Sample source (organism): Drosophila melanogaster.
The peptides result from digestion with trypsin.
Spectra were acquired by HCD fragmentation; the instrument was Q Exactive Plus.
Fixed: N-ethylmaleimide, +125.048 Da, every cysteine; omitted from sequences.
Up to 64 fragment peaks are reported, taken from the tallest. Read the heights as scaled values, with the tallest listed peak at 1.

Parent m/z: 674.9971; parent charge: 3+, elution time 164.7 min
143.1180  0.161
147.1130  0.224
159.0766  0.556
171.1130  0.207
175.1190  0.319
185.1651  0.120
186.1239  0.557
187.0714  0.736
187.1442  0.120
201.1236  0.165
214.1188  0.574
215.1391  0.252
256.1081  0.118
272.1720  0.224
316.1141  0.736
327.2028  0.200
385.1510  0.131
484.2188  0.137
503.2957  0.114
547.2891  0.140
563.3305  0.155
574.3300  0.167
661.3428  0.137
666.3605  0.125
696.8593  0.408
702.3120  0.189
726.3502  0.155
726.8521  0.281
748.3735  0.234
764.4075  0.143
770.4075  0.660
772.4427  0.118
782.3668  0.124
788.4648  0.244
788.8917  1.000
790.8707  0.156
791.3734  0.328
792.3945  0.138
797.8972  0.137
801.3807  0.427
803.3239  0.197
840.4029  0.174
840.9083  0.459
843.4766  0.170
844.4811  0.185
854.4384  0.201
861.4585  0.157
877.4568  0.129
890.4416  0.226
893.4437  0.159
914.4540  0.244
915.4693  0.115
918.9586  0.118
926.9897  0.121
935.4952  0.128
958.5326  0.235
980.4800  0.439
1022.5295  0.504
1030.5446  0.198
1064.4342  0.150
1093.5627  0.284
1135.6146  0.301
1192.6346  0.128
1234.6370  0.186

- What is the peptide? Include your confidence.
  DAELW[Oxidation]AEVLSESNPYKR (90%)

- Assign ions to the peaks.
  175.1190 = y1; 563.3305 = y4; 764.4075 = y6; 893.4437 = y7; 980.4800 = y8; 1093.5627 = y9; 547.2891 = y9(2+); 1192.6346 = y10; 661.3428 = y11(2+); 696.8593 = y12(2+); 797.8972 = y13(2+); 854.4384 = y14(2+); 918.9586 = y15(2+); 187.0714 = b2; 316.1141 = b3; 702.3120 = b6; 788.8917 = y13-H2O(2+); 159.0766 = a2

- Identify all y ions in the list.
  y1, y4, y6, y7, y8, y9, y10, y11, y12, y13, y14 and y15.

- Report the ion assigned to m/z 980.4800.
  The signal at m/z 980.4800 is annotated y8: the last 8 residues (SESNPYKR), charge 1+.

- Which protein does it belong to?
  Clathrin heavy chain (Chc, P29742), residues 953 to 969.